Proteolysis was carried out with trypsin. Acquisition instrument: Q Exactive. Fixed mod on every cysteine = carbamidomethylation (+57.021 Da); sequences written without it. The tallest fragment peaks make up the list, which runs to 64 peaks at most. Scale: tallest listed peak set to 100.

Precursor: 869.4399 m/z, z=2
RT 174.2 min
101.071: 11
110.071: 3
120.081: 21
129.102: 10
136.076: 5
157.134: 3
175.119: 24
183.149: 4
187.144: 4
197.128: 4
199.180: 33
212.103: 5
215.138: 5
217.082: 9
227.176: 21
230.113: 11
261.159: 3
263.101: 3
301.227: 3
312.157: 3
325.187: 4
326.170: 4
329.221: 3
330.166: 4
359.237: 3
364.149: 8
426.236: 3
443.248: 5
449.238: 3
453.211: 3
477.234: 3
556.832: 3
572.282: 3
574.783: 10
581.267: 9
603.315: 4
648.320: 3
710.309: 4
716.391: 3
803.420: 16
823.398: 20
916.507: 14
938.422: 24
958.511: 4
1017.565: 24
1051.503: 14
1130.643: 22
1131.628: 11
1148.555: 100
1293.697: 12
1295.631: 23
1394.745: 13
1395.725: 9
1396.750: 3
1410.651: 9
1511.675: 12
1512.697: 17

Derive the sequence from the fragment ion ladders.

Precursor: m/z 869.4399; charge: 2+; neutral mass: 1736.865 Da.

The y series goes from the C-terminus, and its starting value is water plus a proton (19.018):
y1 175.119: +156.101 = R
y3 453.211: +278.092 = a gap, perhaps D + Y, or F + M, or M + M(+15.99)
y4 581.267: +128.056 = Q
y5 710.309: +129.042 = E
y6 823.398: +113.089 = L/I
y7 938.422: +115.024 = D
y8 1051.503: +113.081 = L/I
y9 1148.555: +97.052 = P
y10 1295.631: +147.076 = F
y11 1410.651: +115.020 = D
The whole peptide (MH+) lies 327.22 above the last y ion, matching a gap of unknown composition

b series | from N-terminus | start H+ (1.007):
b2 227.176: +226.169 = tentatively L/I + L/I
b4 443.248: +216.072 = a gap, perhaps D + T, or E + S

Joining the ladders at b 227.176 and y 1410.651: 101.05 = T

Sequence with mass gaps: [226.169]TDFPLDLEQ[278.092]R. Any L could be I.

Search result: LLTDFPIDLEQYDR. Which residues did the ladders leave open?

Gap 226.169 -> LL (226.168)
Gap 278.092 -> YD (278.090)
Its calculated mass is 1736.862 Da, and the precursor gives 1736.865.

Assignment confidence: 0.99
Fragment matches:
| m/z | ion |
|---|---|
| 175.119 | y1 |
| 453.211 | y3 |
| 581.267 | y4 |
| 710.309 | y5 |
| 823.398 | y6 |
| 938.422 | y7 |
| 1051.503 | y8 |
| 1148.555 | y9 |
| 574.783 | y9^2+ |
| 1295.631 | y10 |
| 648.320 | y10^2+ |
| 1410.651 | y11 |
| 227.176 | b2 |
| 443.248 | b4 |
| 199.180 | a2 |
| 187.144 | int LT-28 |
| 197.128 | int LT-18 |
| 215.138 | int LT |
| 217.082 | int TD |
| 263.101 | int DF |
| 312.157 | int LTD-18 |
| 326.170 | int PID |
| 330.166 | int LTD |
| 364.149 | int TDF |
| 477.234 | int LTDF |
| 101.071 | imm(Q) |
| 120.081 | imm(F) |
| 136.076 | imm(Y) |